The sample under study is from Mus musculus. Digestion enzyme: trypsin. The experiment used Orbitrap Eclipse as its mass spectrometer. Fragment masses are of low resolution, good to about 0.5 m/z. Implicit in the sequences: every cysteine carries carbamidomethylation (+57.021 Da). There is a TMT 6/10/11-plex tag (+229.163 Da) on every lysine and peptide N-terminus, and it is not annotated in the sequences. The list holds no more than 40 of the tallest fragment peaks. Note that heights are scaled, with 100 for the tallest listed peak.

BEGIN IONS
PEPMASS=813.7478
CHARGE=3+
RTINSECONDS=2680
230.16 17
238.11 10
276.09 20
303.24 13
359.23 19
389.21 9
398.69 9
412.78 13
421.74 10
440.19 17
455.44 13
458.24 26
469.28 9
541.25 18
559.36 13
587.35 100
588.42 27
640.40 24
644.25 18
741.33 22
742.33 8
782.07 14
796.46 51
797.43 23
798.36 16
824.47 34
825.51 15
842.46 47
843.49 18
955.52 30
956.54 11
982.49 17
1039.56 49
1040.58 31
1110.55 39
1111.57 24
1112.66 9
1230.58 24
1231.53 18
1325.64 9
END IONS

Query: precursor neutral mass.
2438.222 Da, i.e. (m/z − 1.00728) × 3.

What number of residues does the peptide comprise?
The peptide is 21 residues long.

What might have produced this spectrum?
EVEPGTLCDVAGWGVVTHAGR
Reliability: 99%
Close rivals: none

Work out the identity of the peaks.
* 303.24 = y_3
* 359.23 = b_1
* 398.69 = y_8²⁺
* 421.74 = b_6²⁺
* 440.19 = y_4
* 458.24 = b_2
* 541.25 = y_5
* 559.36 = a_3
* 587.35 = b_3
* 588.42 = b_3 M+1
* 640.40 = y_6
* 741.33 = b_5
* 742.33 = b_5 M+1
* 796.46 = y_8
* 797.43 = y_8 M+1
* 824.47 = b_6-H2O
* 825.51 = b_6-H2O M+1
* 842.46 = b_6
* 843.49 = b_6 M+1
* 955.52 = b_7
* 956.54 = b_7 M+1
* 982.49 = y_9
* 1039.56 = y_10
* 1040.58 = y_10 M+1
* 1110.55 = y_11
* 1111.57 = y_11 M+1
* 1230.58 = b_9
* 1231.53 = b_9 M+1

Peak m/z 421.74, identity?
m/z 421.74 is identified as b_6²⁺, representing the first 6 residues (EVEPGT), charge 2+.

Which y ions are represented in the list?
y3, y4, y5, y6, y8, y9, y10 and y11.